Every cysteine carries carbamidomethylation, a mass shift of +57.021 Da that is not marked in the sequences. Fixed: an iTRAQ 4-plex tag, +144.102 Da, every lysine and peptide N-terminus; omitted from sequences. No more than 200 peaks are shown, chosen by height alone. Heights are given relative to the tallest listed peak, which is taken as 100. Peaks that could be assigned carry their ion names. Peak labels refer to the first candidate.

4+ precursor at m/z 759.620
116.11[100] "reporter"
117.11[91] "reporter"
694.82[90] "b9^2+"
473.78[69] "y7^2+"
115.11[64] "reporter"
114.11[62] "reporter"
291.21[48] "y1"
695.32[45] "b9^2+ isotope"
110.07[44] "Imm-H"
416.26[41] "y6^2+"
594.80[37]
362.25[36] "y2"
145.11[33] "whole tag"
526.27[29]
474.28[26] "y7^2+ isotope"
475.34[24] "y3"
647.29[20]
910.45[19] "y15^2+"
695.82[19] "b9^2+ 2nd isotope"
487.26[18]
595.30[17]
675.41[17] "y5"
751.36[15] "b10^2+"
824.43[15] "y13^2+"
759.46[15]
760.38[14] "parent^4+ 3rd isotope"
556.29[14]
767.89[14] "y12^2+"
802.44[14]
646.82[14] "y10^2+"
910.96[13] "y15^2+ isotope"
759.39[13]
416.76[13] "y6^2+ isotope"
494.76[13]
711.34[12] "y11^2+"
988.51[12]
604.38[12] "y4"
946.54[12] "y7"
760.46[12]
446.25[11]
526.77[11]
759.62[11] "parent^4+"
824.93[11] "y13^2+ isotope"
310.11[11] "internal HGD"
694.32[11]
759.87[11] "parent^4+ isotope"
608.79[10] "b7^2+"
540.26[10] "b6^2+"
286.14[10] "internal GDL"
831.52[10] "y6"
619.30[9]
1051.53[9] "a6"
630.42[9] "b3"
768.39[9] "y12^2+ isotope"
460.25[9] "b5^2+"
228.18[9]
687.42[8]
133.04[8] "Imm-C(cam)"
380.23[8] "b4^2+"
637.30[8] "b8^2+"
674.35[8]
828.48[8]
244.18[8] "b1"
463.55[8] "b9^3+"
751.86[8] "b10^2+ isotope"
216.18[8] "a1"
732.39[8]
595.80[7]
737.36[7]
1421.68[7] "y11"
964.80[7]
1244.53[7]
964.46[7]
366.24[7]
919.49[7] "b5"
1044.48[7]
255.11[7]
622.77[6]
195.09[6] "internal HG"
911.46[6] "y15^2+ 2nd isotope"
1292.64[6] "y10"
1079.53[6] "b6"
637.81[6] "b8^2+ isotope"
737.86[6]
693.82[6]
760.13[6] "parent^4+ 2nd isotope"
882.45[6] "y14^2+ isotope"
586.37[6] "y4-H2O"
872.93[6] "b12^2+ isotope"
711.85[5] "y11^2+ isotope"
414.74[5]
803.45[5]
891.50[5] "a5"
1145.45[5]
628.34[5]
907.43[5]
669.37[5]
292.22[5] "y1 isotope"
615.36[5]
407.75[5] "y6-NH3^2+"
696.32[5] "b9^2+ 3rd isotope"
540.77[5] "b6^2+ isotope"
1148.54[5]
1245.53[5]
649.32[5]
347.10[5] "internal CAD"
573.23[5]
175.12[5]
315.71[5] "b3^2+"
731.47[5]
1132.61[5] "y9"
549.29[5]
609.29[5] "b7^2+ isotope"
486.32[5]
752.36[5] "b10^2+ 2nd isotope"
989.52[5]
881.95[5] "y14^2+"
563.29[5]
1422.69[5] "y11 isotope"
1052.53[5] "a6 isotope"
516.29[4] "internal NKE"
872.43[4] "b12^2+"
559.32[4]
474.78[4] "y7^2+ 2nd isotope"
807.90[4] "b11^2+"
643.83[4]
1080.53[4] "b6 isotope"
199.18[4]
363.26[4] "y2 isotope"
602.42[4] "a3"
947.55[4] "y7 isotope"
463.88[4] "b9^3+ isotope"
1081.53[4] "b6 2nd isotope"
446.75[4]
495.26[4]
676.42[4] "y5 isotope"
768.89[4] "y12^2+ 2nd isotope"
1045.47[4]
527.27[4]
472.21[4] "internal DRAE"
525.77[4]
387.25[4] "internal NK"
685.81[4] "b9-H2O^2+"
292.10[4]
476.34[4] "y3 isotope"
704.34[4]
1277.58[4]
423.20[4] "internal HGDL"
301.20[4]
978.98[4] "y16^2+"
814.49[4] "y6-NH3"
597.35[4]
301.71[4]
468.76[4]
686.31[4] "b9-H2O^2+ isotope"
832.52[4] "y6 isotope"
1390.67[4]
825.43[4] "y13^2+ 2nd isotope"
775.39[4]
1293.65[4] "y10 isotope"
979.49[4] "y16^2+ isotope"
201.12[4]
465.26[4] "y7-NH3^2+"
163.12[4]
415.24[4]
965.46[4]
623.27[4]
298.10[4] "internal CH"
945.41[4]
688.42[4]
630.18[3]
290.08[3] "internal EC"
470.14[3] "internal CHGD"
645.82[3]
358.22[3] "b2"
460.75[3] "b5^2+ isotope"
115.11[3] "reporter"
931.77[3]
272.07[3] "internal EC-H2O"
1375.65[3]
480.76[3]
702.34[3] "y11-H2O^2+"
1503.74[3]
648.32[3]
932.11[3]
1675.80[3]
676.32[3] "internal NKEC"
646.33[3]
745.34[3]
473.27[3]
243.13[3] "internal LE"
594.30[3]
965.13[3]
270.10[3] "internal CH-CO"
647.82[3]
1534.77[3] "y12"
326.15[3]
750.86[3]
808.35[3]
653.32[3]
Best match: VNKECCHGDLLECADDRAELAK
P(correct): 99%
PTMs: only the fixed ones
Elemental formula: C116[13C]9H207N36[15N]3O42S3
Theoretical neutral mass: 3034.4636 Da
Species: Mus musculus

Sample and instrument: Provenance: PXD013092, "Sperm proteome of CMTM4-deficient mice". Sample: Mus musculus. The sample: material: sperm; itraq mix: Cmtm4 knockout and wild type. Protein digestion was performed with trypsin. Mass spectrometer used: Q Exactive.